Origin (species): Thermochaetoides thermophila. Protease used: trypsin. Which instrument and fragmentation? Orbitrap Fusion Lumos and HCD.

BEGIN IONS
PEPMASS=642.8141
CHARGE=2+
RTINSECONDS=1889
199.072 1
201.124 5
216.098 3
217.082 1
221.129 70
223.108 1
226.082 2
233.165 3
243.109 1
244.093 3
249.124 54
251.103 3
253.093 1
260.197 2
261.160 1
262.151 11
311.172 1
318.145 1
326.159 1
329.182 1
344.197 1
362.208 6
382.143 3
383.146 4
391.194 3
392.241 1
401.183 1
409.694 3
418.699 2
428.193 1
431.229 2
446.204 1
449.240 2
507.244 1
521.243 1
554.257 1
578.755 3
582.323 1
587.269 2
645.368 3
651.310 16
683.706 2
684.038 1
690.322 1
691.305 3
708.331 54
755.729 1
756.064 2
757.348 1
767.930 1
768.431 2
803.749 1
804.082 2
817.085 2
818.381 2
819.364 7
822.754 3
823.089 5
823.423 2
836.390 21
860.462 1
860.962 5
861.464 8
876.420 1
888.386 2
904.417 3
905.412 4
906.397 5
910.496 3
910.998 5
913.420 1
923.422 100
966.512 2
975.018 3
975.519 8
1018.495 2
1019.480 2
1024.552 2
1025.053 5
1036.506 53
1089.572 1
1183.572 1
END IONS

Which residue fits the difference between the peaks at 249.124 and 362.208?
With a residue mass of 113.084, leucine or isoleucine (L/I) matches the gap of 113.084.

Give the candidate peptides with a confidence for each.
TFISQGPYESR (99%)

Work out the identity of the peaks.
- 262.151: y2
- 391.194: y3
- 554.257: y4
- 651.310: y5
- 326.159: y5²⁺
- 708.331: y6
- 836.390: y7
- 418.699: y7²⁺
- 923.422: y8
- 1036.506: y9
- 1183.572: y10
- 249.124: b2
- 362.208: b3
- 449.240: b4
- 690.322: y6-H2O
- 691.305: y6-NH3
- 818.381: y7-H2O
- 819.364: y7-NH3
- 409.694: y7-H2O²⁺
- 905.412: y8-H2O
- 906.397: y8-NH3
- 1018.495: y9-H2O
- 1019.480: y9-NH3
- 344.197: b3-H2O
- 431.229: b4-H2O
- 876.420: b8-H2O
- 221.129: a2
- 199.072: int ES-H2O
- 201.124: int IS
- 216.098: int SQ
- 217.082: int ES
- 233.165: int FI-CO
- 261.160: int FI
- 311.172: int ISQ-H2O
- 318.145: int GPY
- 329.182: int ISQ
- 446.204: int QGPY

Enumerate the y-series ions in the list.
y2, y3, y4, y5, y6, y7, y8, y9 and y10.

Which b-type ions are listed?
b2, b3 and b4.